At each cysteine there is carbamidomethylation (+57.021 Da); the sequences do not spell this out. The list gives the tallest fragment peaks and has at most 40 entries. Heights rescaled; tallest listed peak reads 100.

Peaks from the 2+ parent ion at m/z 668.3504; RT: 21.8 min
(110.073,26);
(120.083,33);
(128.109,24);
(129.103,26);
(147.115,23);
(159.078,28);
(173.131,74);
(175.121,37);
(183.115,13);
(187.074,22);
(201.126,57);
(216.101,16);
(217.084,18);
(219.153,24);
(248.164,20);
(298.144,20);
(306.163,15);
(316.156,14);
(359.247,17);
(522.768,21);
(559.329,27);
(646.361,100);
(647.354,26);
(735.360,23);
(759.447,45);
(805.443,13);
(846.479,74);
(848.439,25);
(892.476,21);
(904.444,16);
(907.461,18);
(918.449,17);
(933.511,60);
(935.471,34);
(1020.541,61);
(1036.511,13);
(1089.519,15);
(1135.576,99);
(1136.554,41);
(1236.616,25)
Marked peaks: internal-SA = 159.078, a2 = 173.131, y1 = 175.121, b2-18 = 183.115, b2 = 201.126, internal-TD = 217.084, b3-18 = 298.144, b3 = 316.156, y3 = 359.247, y5 = 559.329, y6 = 646.361, y7 = 759.447, y8 = 846.479, y9 = 933.511, y10 = 1020.541, y11 = 1135.576, y12 = 1236.616
Ranking:
* VTDSSSLSAEAIR - 99%
Modifications: none
Calculated mass: 1334.6678 Da
Mass error: +13.8 ppm
Explained intensity: 60%
Bond coverage: 10 of 12
Species: Homo sapiens
Order taken from the database: A9-E10, A11-I12

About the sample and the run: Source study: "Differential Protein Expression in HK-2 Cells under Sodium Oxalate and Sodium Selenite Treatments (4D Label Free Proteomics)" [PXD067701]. Derived from Homo sapiens. Protein cleavage by trypsin. Instrument: Q Exactive, HCD.